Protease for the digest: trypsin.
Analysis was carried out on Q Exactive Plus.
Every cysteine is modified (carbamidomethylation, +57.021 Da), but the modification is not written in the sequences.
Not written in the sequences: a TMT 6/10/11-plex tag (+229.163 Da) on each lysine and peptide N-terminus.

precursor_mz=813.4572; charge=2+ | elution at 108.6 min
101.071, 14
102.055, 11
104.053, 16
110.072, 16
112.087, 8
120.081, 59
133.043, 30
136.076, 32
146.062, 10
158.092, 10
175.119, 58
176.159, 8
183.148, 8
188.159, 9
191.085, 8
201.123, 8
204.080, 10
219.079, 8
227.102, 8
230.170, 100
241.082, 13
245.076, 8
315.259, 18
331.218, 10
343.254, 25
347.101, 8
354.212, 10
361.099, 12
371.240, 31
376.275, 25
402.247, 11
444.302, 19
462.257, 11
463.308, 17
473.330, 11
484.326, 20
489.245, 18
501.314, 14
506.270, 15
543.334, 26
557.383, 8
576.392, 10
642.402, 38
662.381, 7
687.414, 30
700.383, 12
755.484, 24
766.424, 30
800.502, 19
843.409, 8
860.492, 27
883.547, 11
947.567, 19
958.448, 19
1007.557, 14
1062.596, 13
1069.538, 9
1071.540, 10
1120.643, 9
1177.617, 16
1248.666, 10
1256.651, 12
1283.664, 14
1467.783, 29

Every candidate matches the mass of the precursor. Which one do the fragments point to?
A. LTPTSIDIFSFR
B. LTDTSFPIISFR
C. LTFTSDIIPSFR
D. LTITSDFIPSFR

D. The matched b and y ions number 5 for A, 4 for B, 7 for C and 11 for D.

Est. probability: 0.99
Peak identities: y1 (175.119), y4 (506.270), y6 (766.424), y9 (1069.538), y11 (1283.664), b1 (343.254), b2 (444.302), b3 (557.383), b6 (860.492), b7 (1007.557), b8 (1120.643), y1-NH3 (158.092), y4-NH3 (489.245), a1 (315.259), Imm-R-NH3 (112.087), Imm-F (120.081), tag ion (230.170)